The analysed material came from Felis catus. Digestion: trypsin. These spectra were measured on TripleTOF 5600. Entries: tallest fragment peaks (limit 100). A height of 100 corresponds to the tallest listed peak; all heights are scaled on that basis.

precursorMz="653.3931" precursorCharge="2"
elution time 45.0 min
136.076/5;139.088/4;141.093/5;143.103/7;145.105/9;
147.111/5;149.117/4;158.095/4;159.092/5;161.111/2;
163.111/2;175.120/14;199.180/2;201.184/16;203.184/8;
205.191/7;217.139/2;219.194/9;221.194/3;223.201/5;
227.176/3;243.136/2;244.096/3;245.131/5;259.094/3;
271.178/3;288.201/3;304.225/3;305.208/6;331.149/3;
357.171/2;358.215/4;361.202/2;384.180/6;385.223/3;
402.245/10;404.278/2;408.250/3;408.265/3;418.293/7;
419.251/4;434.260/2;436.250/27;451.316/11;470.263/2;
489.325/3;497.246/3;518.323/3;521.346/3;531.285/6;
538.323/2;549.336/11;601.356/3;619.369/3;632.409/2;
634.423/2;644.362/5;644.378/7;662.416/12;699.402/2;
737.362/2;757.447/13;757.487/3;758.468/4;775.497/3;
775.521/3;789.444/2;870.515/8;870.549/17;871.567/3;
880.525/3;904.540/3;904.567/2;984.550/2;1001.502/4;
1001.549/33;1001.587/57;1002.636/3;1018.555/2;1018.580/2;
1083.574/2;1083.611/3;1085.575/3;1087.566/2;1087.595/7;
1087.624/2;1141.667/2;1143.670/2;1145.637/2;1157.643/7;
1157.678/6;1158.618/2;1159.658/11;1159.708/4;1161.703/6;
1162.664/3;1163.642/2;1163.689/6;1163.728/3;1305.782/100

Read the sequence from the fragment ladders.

The precursor sits at m/z 653.3931 with charge 2+, so the neutral mass is 1304.772 Da.

y ions in order from the C-terminus, measured from water plus a proton (19.018):
y1 175.120: +156.102 = R
y2 288.201: +113.081 = L/I
y3 402.245: +114.044 = N
y4 531.285: +129.040 = E
y5 644.378: +113.093 = L/I
y6 757.447: +113.069 = L/I
y7 870.549: +113.102 = L/I
From the final y ion to the full peptide (MH+): 435.23 = M with the terminal +304.21

b series | from N-terminus | start H+ (1.007):
b1 436.250: +435.243 = M with the terminal +304.21
b2 549.336: +113.086 = L/I
b3 662.416: +113.080 = L/I
b4 775.497: +113.081 = L/I
b5 904.540: +129.043 = E
b6 1018.580: +114.040 = N
From the final b ion to the whole peptide (MH+ minus water): 269.19 = possibly L/I + R (order not shown)

This spectrum was matched to [+304.2054]-MLLIENLR, which has a computed mass of 1304.779 Da. These steps cannot tell L from I.

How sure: 99%
Labelled peaks:
  1305.782 prec
  1001.549 b6-17
  436.250 b1
  870.549 y7
  175.120 y1
  757.447 y6
  662.416 b3
  549.336 b2
  402.245 y3
  644.378 y5
  305.208 intact tag
  531.285 y4
  158.095 y1-17
  288.201 y2
  775.497 b4
  408.265 a1
  757.487 b4-18
  271.178 y2-17
  521.346 a2
  904.540 b5
  385.223 y3-17
  1018.580 b6
  634.423 a3
  357.171 internal IEN